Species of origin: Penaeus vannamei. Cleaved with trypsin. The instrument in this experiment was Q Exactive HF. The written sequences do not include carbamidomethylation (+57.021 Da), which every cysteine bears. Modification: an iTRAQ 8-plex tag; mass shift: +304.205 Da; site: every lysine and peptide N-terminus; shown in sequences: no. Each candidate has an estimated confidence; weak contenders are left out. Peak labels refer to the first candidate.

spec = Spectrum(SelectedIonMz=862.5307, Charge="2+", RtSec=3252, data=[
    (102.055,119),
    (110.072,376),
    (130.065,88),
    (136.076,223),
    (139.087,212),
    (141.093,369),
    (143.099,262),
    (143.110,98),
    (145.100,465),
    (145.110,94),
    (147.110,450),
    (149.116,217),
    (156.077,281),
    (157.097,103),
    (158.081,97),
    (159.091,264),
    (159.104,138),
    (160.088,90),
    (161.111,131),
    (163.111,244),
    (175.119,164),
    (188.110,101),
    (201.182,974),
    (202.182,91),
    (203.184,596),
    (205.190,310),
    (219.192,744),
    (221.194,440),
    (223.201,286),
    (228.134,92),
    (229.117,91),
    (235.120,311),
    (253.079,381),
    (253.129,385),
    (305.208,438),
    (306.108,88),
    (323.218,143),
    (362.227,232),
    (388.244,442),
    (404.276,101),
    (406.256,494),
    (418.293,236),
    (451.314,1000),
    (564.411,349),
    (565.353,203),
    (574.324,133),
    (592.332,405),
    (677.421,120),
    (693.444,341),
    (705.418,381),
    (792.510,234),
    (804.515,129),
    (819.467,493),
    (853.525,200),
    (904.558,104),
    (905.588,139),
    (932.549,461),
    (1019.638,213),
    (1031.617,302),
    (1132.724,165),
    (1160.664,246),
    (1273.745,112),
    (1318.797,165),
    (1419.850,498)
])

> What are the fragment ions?
| m/z | ion |
|---|---|
| 451.314 | y1 |
| 564.411 | y2 |
| 693.444 | y3 |
| 792.510 | y4 |
| 905.588 | y5 |
| 1019.638 | y6 |
| 1132.724 | y7 |
| 1318.797 | y8 |
| 406.256 | b1 |
| 592.332 | b2 |
| 705.418 | b3 |
| 819.467 | b4 |
| 932.549 | b5 |
| 1031.617 | b6 |
| 1160.664 | b7 |
| 1273.745 | b8 |
| 388.244 | y4-17(2+) |
| 574.324 | b2-18 |
| 677.421 | a3 |
| 904.558 | a5 |
| 853.525 | precursor-18(2+) |
| 102.055 | immonium E |
| 159.091 | immonium W |

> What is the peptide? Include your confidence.
1) TWLNLVELK: almost certain, 99%

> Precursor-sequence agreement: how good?
Calculation gives m/z 862.5320, hence an error of -1.5 ppm.